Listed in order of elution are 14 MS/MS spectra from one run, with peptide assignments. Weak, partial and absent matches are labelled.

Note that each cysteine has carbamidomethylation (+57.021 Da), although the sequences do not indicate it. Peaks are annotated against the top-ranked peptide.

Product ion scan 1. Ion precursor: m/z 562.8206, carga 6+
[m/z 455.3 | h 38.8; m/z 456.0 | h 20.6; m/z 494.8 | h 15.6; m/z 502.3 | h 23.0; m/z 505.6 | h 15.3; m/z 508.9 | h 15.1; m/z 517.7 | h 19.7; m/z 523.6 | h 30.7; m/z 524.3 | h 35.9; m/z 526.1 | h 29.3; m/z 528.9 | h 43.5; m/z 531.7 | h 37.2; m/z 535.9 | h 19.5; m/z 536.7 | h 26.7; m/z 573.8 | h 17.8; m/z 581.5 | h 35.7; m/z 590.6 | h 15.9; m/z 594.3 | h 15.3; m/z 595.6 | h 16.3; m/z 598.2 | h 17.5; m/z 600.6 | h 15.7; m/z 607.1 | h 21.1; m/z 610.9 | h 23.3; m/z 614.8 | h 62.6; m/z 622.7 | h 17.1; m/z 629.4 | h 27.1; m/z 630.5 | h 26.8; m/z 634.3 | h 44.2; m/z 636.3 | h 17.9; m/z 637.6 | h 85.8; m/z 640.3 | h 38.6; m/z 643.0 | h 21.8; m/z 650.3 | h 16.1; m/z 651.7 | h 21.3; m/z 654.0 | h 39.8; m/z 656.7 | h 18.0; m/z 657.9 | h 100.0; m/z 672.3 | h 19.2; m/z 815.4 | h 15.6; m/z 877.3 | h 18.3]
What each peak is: nothing assigned
Suggested sequence: unknown

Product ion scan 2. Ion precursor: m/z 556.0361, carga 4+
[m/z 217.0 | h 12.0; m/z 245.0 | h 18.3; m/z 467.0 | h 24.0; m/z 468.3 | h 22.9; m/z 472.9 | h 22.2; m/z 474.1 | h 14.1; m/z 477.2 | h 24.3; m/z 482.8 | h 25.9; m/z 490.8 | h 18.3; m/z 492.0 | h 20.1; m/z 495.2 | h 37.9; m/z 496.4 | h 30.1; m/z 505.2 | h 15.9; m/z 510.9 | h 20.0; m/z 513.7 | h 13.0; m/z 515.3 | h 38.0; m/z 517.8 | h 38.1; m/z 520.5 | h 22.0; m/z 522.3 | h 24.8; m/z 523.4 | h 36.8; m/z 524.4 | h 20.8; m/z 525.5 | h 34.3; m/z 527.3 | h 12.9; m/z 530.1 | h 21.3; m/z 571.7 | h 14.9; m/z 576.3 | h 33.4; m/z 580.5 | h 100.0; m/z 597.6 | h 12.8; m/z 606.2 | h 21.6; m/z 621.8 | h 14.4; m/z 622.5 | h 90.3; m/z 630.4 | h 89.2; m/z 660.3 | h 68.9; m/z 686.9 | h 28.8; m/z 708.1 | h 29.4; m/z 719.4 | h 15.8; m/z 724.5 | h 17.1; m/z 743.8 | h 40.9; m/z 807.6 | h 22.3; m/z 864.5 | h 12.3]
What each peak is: y10^2 580.5; y14^2 743.8; b4 495.2; y16^3 576.3; y13^2 708.1; b4-H2O 477.2; y15^2 or b7 807.6; b2 245.0; b6-NH3 719.4; b8 864.5; a2 217.0
Suggested sequence: DEIHLKAGVVNTGSRTCRHA (0.98)
Modified residues: only the fixed ones | Bond coverage: 6 of 19 | Species: Schizosaccharomyces pombe | Order not shown by the fragments: D1-E2, I3-H4, L5-K6, N11-A20

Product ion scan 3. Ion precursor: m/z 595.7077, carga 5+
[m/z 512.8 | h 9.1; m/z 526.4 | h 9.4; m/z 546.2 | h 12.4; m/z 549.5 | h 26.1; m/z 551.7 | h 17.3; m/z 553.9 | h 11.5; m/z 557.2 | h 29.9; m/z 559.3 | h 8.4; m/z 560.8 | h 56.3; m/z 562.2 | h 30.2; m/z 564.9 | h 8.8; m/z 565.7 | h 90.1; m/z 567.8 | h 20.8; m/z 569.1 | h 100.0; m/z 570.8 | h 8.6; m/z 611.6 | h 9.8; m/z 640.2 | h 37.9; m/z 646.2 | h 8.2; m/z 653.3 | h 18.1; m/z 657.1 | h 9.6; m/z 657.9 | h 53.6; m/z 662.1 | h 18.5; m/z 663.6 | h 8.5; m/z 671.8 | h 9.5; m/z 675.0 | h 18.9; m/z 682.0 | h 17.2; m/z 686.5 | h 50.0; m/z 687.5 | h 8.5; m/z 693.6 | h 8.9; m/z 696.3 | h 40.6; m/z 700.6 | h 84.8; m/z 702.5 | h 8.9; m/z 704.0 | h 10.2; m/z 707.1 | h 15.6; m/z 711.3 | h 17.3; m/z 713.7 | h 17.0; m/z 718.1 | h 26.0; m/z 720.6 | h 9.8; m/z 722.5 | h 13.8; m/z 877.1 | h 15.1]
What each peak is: b12^2 640.2; b13^2 704.0
Suggested sequence: DKETAHVVVQNGKIFVKPNHEANANGSA (0.55)

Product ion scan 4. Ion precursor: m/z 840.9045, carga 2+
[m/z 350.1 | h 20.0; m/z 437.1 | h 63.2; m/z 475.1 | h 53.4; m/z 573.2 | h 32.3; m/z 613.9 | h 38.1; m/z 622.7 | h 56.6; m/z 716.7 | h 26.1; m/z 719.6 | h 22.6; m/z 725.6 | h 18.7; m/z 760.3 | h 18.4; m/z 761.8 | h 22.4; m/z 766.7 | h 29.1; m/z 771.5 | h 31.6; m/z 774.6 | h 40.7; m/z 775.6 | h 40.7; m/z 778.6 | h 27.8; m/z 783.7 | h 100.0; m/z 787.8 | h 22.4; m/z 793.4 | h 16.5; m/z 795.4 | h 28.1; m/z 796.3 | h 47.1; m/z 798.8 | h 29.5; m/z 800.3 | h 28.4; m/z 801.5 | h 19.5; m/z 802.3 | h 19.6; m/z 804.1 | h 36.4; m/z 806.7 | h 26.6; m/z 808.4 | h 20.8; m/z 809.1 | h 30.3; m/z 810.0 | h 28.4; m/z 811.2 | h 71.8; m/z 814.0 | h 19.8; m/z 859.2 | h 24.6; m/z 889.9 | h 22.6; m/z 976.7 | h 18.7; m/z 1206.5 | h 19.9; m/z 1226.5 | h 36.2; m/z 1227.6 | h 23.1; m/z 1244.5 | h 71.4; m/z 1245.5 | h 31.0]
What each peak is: nothing assigned
Suggested sequence: no confident match

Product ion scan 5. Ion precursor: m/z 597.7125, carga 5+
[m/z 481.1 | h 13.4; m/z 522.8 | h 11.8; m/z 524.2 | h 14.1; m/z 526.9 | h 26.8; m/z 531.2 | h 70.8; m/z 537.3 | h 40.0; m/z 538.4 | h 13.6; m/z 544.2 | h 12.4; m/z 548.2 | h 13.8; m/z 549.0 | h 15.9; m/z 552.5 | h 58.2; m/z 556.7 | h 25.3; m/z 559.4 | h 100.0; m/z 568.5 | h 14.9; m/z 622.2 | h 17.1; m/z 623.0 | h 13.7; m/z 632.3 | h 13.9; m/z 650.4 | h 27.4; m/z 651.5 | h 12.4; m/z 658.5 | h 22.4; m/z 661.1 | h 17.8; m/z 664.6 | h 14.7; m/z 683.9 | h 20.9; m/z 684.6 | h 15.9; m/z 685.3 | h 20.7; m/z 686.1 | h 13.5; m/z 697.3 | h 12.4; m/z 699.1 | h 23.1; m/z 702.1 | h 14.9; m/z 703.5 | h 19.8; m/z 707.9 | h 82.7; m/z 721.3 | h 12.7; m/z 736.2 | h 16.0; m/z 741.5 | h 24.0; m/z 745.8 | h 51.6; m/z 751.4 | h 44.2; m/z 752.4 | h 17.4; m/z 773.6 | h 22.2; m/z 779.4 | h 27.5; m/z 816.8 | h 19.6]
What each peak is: b19^3 707.9; y7 751.4; y5 537.3; y6 650.4; y7+i 752.4; y5+i 538.4; y6+i 651.5
Suggested sequence: DLCNNKHSGRSQLKNPAEAITLFKSVG (0.90)
Modified residues: only the fixed ones | Bond coverage: 4 of 26 | Species: Schizosaccharomyces pombe | Order not shown by the fragments: D1-A19, F23-G27

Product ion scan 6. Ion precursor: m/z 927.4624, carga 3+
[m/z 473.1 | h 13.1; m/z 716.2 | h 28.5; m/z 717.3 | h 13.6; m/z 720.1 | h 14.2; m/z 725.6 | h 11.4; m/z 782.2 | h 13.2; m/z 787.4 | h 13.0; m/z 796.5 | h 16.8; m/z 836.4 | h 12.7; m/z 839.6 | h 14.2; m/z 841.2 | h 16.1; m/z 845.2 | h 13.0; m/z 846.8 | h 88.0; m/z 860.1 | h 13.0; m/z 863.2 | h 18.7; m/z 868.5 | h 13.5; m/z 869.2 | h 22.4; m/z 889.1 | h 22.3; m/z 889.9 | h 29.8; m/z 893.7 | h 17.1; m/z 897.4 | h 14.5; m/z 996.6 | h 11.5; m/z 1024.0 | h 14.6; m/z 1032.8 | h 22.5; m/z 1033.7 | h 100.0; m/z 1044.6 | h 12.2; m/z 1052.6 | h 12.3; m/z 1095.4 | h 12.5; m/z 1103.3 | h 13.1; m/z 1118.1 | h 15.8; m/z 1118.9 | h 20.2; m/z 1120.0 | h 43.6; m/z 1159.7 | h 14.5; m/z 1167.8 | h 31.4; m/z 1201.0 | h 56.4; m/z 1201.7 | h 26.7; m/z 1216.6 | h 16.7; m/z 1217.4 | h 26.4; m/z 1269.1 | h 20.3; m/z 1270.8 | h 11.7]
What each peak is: y25^3 846.8; y24^2 1201.0; b6 716.2; y25^2 1269.1; b17-H2O^2 893.7; b23^2 1216.6; b8-NH3 897.4; b6+i 717.3
Suggested sequence: DKHYGDPTFASSGVKRGEGLMVVTATG (0.60)

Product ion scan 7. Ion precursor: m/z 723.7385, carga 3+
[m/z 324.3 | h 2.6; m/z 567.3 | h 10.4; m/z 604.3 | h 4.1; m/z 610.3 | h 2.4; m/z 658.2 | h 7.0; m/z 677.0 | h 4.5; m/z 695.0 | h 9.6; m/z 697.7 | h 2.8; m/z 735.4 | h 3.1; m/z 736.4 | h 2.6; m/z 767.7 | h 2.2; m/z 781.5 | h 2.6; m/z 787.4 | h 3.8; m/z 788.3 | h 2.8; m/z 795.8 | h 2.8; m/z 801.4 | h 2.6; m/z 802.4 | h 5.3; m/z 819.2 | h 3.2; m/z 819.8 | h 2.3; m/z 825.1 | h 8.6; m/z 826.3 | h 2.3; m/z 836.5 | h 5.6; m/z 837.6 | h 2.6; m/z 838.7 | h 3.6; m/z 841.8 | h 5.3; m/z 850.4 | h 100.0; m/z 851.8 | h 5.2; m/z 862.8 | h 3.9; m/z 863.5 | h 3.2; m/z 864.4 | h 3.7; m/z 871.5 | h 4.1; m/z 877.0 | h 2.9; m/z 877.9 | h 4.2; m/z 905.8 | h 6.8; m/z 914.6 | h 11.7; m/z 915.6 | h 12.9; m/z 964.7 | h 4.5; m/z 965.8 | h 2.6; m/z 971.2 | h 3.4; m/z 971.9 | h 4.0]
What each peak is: b15^2 or y16^2 850.4; y17^2 914.6; y16^3 or b15^3 567.3; y18^2 971.2; b7-H2O 801.4
Suggested sequence: DILQHVLHLKSEQTGVVVGP (0.90)
Modified residues: none | Bond coverage: 2 of 19 | Species: Schizosaccharomyces pombe | Order not shown by the fragments: D1-I2, Q4-P20

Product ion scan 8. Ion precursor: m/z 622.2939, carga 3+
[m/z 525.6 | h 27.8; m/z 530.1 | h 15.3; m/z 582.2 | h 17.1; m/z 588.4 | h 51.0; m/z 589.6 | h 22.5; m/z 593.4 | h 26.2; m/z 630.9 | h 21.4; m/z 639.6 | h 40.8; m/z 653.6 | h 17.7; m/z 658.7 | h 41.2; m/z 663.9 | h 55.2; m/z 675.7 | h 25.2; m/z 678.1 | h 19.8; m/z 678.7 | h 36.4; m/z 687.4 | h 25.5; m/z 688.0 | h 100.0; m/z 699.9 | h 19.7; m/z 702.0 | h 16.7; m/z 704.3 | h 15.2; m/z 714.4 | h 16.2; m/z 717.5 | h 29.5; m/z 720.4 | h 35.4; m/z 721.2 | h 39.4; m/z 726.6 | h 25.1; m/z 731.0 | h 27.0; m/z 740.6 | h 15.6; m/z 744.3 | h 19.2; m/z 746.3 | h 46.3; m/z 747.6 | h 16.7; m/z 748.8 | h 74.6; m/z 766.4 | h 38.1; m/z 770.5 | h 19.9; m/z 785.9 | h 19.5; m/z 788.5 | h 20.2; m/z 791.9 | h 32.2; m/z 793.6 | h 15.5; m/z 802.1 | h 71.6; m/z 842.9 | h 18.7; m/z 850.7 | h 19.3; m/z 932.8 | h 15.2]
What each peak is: y12^2 802.1; y4 588.4; b10^2 639.6; b11^2 721.2; y11^2 720.4; y8^2 525.6; y4+i 589.6
Suggested sequence: DFYNIYGRTFYSRY (0.80)

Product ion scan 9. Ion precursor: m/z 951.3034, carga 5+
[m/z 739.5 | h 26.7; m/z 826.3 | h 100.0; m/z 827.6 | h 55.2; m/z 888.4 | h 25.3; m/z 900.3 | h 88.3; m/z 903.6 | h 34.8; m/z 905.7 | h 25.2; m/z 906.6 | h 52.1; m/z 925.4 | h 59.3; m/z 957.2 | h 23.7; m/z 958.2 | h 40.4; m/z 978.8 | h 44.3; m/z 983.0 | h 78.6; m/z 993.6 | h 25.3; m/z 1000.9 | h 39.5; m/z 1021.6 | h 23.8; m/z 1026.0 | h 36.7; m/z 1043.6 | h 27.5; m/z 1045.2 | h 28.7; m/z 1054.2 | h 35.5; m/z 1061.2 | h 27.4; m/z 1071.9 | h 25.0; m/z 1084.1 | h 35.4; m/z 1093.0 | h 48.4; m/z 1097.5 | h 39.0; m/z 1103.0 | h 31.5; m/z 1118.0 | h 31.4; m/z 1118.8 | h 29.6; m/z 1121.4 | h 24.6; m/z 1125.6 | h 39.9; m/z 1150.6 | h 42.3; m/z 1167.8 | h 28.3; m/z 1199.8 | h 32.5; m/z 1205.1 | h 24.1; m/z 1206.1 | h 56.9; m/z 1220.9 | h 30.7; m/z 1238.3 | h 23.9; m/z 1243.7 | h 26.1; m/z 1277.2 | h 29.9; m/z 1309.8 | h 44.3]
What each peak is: nothing assigned
Suggested sequence: no reliable match

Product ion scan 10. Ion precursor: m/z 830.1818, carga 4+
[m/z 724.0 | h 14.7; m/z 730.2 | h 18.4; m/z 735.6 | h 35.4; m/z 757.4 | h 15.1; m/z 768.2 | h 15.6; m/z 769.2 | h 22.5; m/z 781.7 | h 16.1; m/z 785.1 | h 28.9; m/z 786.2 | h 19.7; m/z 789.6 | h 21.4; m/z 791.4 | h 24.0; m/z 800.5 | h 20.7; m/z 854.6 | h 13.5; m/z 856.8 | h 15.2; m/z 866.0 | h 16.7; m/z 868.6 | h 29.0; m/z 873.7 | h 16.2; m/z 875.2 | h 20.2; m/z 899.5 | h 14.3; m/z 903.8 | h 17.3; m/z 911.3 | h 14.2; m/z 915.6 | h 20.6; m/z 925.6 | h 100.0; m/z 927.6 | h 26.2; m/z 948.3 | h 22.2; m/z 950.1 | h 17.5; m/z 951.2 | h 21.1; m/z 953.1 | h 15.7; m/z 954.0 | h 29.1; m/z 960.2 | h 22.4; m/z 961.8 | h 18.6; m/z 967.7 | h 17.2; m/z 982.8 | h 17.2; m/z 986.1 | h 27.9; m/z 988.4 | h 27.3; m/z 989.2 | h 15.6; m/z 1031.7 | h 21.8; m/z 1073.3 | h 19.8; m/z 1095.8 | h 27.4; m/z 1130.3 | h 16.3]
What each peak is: y13^2 735.6; y8 868.6; b6 791.4; y9 967.7
Suggested sequence: (+42.01)-SFDRKDIGIKGLVLYTPNQYVEQAALEAH (0.75)

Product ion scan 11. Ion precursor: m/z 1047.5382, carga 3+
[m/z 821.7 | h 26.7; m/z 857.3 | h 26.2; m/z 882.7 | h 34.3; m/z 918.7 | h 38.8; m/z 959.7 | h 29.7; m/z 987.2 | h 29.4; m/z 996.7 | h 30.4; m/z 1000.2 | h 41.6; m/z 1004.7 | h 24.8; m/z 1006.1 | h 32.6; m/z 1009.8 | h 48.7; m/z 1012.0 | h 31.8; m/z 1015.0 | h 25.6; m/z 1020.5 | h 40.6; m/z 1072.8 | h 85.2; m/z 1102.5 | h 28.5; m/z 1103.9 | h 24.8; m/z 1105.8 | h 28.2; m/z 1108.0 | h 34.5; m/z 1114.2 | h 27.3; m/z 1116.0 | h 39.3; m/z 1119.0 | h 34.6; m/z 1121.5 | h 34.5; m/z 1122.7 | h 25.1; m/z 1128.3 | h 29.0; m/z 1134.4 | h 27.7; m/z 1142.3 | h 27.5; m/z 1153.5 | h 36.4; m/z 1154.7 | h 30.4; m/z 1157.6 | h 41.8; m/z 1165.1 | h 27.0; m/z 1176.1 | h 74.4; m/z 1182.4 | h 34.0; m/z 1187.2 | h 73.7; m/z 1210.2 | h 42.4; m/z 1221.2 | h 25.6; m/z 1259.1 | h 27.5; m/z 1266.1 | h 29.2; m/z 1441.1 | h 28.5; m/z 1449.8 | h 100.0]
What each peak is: y21^2 1121.5; y23^2 1221.2; y28^3 1004.7; b21^2 1103.9
Suggested sequence: (+42.01)-SSLEQLKATGTVVVSDTGDFESIAKYKPQ (0.60)

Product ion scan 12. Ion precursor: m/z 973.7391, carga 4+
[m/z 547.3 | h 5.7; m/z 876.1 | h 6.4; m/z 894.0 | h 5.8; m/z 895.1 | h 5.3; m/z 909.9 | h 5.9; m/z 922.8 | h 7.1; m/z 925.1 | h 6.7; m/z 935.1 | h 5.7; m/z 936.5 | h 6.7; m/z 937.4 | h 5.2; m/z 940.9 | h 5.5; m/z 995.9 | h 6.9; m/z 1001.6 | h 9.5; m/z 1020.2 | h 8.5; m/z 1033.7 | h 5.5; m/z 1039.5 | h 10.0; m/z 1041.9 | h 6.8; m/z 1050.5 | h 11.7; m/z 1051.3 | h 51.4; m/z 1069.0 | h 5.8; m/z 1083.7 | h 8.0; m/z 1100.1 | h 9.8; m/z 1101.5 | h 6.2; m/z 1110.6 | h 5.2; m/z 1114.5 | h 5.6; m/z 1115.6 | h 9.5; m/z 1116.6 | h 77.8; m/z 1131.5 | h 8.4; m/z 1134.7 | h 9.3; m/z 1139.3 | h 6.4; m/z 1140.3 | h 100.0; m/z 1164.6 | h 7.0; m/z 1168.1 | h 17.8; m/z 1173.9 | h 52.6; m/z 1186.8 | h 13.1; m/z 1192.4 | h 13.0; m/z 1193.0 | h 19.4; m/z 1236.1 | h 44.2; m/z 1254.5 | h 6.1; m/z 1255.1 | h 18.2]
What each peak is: y34^3 1236.1; b23-NH3^2 or b23-H2O^2 1255.1; b28^3 1050.5; b27^3 or y10-H2O 1001.6; y31^3 1131.5; b11 1164.6; y6 547.3
Suggested sequence: DANTVDYKLGSFSSVYHKLTGKNVTFEFPVATGEGL (0.80)

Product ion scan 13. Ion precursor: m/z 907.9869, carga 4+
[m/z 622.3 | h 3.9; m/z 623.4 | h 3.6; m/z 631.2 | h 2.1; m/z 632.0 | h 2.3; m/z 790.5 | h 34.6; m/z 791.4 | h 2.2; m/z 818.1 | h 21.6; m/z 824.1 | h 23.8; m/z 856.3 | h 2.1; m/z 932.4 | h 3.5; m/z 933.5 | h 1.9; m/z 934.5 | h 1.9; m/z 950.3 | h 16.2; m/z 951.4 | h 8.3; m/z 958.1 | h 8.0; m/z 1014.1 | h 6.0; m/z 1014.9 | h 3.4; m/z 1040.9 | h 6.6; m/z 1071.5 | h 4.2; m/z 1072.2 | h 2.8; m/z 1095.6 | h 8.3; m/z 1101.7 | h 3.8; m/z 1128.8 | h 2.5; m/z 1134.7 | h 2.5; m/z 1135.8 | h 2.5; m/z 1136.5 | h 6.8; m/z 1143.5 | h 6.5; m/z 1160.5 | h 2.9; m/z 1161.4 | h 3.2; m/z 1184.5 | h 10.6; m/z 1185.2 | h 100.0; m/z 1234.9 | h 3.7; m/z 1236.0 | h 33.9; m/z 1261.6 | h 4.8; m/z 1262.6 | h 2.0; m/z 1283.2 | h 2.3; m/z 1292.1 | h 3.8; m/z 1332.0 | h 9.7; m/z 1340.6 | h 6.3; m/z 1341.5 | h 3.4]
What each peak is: y21^3 790.5; y22^3 824.1; b8 950.3; y21^2 1184.5; b8+i 951.4; y18^2 1014.1; b11 1261.6; b8-H2O 932.4; b10 1160.5; b11+i 1262.6; b8-H2O+i 933.5
Suggested sequence: DNVYKNSEPLTPEDIAEVILFALTRRENVVIA (0.90)
Modified residues: none | Bond coverage: 4 of 31 | Species: Schizosaccharomyces pombe | Order not shown by the fragments: D1-E8, P9-L10, P12-D14, I15-A32

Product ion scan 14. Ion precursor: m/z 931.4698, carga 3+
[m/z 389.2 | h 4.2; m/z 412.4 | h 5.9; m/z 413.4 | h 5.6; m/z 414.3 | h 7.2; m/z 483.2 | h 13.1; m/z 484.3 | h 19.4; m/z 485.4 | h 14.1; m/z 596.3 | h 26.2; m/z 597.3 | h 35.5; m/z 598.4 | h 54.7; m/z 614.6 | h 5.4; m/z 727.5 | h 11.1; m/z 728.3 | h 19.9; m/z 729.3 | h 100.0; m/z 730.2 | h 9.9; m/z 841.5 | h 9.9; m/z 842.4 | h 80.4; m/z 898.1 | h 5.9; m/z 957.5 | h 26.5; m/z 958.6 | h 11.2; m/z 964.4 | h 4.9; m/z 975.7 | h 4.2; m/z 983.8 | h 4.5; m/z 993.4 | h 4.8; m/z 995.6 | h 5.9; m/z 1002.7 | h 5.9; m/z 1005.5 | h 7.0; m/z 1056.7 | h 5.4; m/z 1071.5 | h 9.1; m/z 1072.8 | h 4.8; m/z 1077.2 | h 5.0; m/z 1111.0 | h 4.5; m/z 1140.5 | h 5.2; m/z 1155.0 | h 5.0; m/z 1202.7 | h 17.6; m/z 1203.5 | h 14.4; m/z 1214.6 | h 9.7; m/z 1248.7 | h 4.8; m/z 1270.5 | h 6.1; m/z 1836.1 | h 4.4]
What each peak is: b6 598.4; b9 957.5; b21^2 1202.7; b9+i 958.6; b7 727.5; b10 1071.5; b4 414.3; b11^2 614.6; y16 1836.1; y4 389.2
Suggested sequence: LEGNLAETENRYCVQLSQIQGLIGS (0.80)

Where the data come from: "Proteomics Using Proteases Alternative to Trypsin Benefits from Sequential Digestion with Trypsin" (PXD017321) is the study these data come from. The specimen is from Schizosaccharomyces pombe OY26. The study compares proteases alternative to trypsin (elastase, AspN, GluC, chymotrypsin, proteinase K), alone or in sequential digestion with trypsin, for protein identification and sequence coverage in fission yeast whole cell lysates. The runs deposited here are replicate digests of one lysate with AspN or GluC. Sample details: strain: oy26; material: whole cell lysate; extract: in-gel digest with AspN. For digestion, Asp-N was used. Spectra were recorded on LTQ Orbitrap Elite using CID fragmentation. Fragments were measured at unit resolution, so match them within 0.5 m/z.